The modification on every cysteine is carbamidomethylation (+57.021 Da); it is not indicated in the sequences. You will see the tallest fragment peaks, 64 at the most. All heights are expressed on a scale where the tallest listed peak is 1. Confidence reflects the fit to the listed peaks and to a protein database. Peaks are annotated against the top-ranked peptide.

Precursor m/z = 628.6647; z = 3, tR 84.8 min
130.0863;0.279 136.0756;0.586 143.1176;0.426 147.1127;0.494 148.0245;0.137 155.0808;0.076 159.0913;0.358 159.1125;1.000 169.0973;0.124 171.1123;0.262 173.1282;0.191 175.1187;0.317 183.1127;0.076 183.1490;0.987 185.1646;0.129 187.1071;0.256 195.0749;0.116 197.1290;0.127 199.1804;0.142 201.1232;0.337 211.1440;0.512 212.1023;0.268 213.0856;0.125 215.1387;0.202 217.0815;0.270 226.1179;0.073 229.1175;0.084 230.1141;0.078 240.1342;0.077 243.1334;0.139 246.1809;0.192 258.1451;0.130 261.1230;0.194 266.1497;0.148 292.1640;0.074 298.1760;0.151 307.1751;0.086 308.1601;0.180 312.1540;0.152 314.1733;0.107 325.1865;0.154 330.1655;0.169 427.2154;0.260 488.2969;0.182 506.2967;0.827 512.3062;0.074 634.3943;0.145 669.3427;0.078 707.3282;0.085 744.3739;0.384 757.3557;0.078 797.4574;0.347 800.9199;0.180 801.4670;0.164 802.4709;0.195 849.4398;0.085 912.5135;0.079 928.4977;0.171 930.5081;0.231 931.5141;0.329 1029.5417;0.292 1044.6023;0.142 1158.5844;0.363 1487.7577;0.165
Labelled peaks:
m/z 130.0863: y1-NH3
m/z 136.0756: imm(Y)
m/z 147.1127: y1
m/z 159.1125: a2
m/z 169.0973: b2-H2O
m/z 173.1282: internal LS-CO
m/z 183.1127: internal LS-H2O
m/z 183.1490: internal PL-CO
m/z 187.1071: b2
m/z 197.1290: internal VP
m/z 201.1232: internal LS
m/z 211.1440: internal PL
m/z 215.1387: internal EI-CO
m/z 217.0815: internal SE
m/z 243.1334: internal EI
m/z 246.1809: y2
m/z 261.1230: internal PY
m/z 266.1497: b3-H2O
m/z 292.1640: internal YK
m/z 298.1760: internal PLS
m/z 312.1540: internal LSE-H2O
m/z 330.1655: internal LSE
m/z 427.2154: internal PLSE
m/z 506.2967: y4
m/z 634.3943: y5
m/z 669.3427: internal PLSEIE
m/z 744.3739: y12^2
m/z 797.4574: y6
m/z 800.9199: y13^2
m/z 849.4398: y14^2
m/z 928.4977: y7
m/z 1029.5417: y8
m/z 1158.5844: y9
m/z 1487.7577: y12
Putative peptide: SVPLSEIETMYKPYVK
Chance of being right: 99%
Could also be: -
Modifications: none
Molecular formula: C87H138N18O26S
Calculated monoisotopic mass: 1882.9750 Da
Precursor error: -1.5 ppm
Bond coverage: 11 of 15
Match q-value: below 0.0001
Source protein: ABC transporter domain-containing protein (PANT1444_LOCUS4614, A0A7S0E6W2)
Species: Phaeocystis antarctica
Precursor neutral mass: 1882.972 Da

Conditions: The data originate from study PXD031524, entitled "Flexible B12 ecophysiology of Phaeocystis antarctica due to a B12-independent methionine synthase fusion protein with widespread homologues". Sample origin: Phaeocystis antarctica. The study examines how the Antarctic haptophyte Phaeocystis antarctica responds to a matrix of iron and vitamin B12 conditions, testing whether it requires B12. Cultures were analysed by label-free shotgun proteomics with proteogenomics, which detected a B12-independent methionine synthase fusion protein (MetE-fusion). Digestion protease: trypsin. These spectra were measured on Q Exactive.